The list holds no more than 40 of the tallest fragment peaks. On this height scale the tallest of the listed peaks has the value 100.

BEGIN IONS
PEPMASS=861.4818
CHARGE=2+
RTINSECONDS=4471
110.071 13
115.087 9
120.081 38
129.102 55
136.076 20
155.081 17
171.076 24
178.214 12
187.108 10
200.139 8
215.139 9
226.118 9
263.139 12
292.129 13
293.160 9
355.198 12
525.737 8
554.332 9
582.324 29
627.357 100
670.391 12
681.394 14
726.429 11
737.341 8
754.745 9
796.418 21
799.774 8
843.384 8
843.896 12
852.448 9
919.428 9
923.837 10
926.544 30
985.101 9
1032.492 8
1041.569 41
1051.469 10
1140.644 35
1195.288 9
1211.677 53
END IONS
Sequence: [-17.0265]-QTGIKAVDSLVPIGRGQ
Assignment confidence: 90%
Modifications: cyclisation to pyroglutamate on the N-terminus; Theoretical neutral mass: 1720.9472 Da; Precursor mass error: +1.1 ppm; Bond coverage: 7 of 16; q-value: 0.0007; Protein match: ATP synthase F(1) complex subunit alpha, mitochondrial (ATP5F1A, P25705); Species: Homo sapiens; Observed mass: 1720.949 Da
Annotation:
y6	627.357
y12	1211.677
y10	1041.569
y11	1140.644
y9	926.544
b6	582.324
b8	796.418
b7	681.394
y13++	670.391
y7	726.429
a6	554.332
KA internal	200.139

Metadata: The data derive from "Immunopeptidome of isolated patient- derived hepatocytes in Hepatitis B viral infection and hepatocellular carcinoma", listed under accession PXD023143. Sample organism: Homo sapiens. Recorded for this sample: extract: HLA-I bound peptides (immunoprecipitation). The samples were not digested with a protease. Instrument = Orbitrap Fusion Lumos; fragmentation = HCD.